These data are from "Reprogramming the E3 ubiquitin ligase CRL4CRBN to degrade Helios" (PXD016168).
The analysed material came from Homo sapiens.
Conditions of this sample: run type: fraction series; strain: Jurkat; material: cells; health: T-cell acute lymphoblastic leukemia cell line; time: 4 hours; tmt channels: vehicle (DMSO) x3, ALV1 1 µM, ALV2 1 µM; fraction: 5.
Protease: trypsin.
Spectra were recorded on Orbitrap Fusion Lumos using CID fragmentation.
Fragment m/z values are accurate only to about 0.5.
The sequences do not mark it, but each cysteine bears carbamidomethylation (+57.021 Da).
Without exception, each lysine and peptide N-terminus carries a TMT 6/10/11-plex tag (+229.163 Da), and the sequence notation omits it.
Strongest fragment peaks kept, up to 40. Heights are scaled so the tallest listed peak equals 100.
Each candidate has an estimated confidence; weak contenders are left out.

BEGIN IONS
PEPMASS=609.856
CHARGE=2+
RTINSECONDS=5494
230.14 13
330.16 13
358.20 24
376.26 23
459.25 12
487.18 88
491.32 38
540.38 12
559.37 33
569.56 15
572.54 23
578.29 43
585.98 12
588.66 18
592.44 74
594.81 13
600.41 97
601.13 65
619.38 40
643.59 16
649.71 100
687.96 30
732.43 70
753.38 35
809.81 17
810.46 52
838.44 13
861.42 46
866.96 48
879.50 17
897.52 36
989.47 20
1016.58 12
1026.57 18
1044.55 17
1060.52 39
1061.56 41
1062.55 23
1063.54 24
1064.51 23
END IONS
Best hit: QELPLSFR
How sure: 0.99
Lower-ranked matches: none found
Molecular formula: C53[13C]4H92N13[15N]O15
Theoretical neutral mass: 1217.6971 Da
Cleavages seen: 6 of 7
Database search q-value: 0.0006
Protein match: UPF0462 protein C4orf33 (C4orf33, Q8N1A6)
Residues: 99-106
Neutral mass: 1217.697 Da
Peak assignments:
330.16,a1
358.20,b1
459.25,a2
487.18,b2
600.41,b3
601.13,precursor-H2O 2+
619.38,y5
732.43,y6
810.46,b5
861.42,y7
879.50,b6-H2O
897.52,b6
1016.58,a7
1026.57,b7-H2O
1044.55,b7